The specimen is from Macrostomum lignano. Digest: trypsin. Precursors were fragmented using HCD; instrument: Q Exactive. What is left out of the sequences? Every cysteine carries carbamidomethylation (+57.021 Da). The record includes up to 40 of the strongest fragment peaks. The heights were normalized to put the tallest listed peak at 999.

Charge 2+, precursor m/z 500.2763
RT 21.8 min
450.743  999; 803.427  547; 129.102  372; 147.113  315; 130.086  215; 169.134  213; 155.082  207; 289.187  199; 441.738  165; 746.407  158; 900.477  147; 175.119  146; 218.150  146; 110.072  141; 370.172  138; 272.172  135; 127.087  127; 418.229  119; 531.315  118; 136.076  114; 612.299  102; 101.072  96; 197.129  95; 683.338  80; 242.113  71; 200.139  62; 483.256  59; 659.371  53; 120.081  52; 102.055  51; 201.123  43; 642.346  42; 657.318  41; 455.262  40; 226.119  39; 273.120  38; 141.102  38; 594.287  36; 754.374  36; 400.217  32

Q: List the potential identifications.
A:
1. VPGSQLEAAK	confident

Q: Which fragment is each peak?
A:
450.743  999 y9++; 803.427  547 y8; 129.102  372 y1-H2O; 147.113  315 y1; 130.086  215 y1-NH3; 169.134  213 a2; 155.082  207 int(PG); 289.187  199 y3; 441.738  165 y9-H2O++; 746.407  158 y7; 900.477  147 y9; 175.119  146 n/a; 218.150  146 y2; 110.072  141 n/a; 370.172  138 int(PGSQ); 272.172  135 n/a; 127.087  127 int(PG-CO); 418.229  119 y4; 531.315  118 y5; 136.076  114 n/a; 612.299  102 int(PGSQLE); 101.072  96 Imm-Q; 197.129  95 b2; 683.338  80 n/a; 242.113  71 int(PGS); 200.139  62 y2-H2O; 483.256  59 int(PGSQL); 659.371  53 y6; 120.081  52 n/a; 102.055  51 Imm-E; 201.123  43 y2-NH3; 642.346  42 y6-NH3; 657.318  41 n/a; 455.262  40 n/a; 226.119  39 n/a; 273.120  38 int(GSQ); 141.102  38 n/a; 594.287  36 n/a; 754.374  36 n/a; 400.217  32 y4-H2O

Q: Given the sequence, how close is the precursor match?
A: Using the theoretical m/z of 500.2771, one obtains an error of -1.6 ppm.